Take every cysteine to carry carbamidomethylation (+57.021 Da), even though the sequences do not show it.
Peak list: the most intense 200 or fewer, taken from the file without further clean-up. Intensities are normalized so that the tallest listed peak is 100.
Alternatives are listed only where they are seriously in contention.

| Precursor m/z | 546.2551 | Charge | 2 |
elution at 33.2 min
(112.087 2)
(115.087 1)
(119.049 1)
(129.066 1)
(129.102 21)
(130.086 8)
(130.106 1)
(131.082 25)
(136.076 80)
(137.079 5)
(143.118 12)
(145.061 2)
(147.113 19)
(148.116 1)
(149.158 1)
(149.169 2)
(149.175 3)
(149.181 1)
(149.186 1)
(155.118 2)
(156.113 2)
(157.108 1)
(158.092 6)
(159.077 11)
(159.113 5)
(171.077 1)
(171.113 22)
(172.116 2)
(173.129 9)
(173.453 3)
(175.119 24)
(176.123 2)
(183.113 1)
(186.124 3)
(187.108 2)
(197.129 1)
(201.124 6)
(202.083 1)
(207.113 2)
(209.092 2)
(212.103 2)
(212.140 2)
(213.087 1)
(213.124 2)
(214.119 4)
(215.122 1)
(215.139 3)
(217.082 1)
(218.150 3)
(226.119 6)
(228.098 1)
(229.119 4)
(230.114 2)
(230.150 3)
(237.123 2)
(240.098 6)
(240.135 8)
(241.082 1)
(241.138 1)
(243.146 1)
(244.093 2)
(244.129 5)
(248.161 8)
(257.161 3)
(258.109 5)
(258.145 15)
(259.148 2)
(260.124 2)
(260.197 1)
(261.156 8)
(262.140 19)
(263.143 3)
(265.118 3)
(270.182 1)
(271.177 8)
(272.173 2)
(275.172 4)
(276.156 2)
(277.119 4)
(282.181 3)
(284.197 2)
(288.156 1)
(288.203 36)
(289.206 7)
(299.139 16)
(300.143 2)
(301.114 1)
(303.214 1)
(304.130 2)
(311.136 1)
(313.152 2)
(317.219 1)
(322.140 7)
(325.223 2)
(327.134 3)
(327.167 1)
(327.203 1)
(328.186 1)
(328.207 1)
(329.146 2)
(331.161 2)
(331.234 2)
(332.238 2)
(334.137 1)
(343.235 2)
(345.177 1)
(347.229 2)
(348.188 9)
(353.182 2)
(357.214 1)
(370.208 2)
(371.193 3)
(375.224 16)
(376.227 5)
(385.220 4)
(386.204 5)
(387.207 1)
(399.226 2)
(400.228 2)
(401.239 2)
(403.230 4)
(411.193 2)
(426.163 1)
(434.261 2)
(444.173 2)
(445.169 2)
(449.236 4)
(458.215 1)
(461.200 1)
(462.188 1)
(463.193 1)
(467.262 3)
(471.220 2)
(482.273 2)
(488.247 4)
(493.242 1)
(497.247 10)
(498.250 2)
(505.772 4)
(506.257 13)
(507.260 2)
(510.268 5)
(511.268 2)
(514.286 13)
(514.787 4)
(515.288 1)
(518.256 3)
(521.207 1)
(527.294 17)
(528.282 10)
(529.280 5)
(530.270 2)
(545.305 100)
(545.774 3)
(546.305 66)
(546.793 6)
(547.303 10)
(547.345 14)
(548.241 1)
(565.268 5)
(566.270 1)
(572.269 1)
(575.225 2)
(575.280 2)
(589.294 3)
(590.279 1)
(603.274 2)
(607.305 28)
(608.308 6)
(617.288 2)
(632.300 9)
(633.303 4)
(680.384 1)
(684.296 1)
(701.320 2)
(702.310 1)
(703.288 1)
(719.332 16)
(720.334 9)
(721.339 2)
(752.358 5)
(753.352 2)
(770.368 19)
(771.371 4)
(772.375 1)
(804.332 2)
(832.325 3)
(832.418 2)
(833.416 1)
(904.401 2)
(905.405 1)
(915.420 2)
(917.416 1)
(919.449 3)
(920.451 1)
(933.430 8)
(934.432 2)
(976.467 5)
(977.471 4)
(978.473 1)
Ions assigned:
m/z 147.113: y1 +K
m/z 261.156: y2 +N
m/z 348.188: y3 +S
m/z 449.236: y4 +T
m/z 506.257: y5 +G
m/z 607.305: y6 +T
m/z 770.368: y7 +Y
m/z 933.430: y8 +Y
m/z 159.077: b2 +SA
m/z 322.140: b3 +Y
m/z 129.102: y1-H2O
m/z 130.086: y1-NH3
m/z 243.146: y2-H2O
m/z 244.129: y2-NH3
m/z 331.161: y3-NH3
m/z 488.247: y5-H2O
m/z 589.294: y6-H2O
m/z 590.279: y6-NH3
m/z 752.358: y7-H2O
m/z 915.420: y8-H2O
m/z 458.215: y8-H2O²⁺
m/z 304.130: b3-H2O
m/z 131.082: a2
m/z 260.124: internal TGT
m/z 136.076: imm. Y
m/z 130.106: y1-H2O iso1
m/z 137.079: imm. Y iso1
m/z 148.116: y1 iso1
m/z 507.260: y5 iso1
m/z 608.308: y6 iso1
m/z 771.371: y7 iso1
m/z 772.375: y7 iso2
m/z 934.432: y8 iso1
Best match: SAYYTGTSNK - 99%
Chemical formula: C47H70N12O18; Calculated mass: 1090.4931 Da; Precursor error: +2.3 ppm; Source protein: von Willebrand factor type A domain protein (HMPREF0397_0220, D5RAI5); Position in protein: 498-507; Species: Fusobacterium nucleatum; Observed mass: 1090.496 Da

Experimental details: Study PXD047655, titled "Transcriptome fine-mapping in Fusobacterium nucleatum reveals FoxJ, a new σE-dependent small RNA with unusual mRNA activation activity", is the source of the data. The analysed material came from Fusobacterium nucleatum subsp. nucleatum ATCC 23726. Proteins were cut into peptides with trypsin. How were the spectra acquired? On Orbitrap Fusion, using HCD.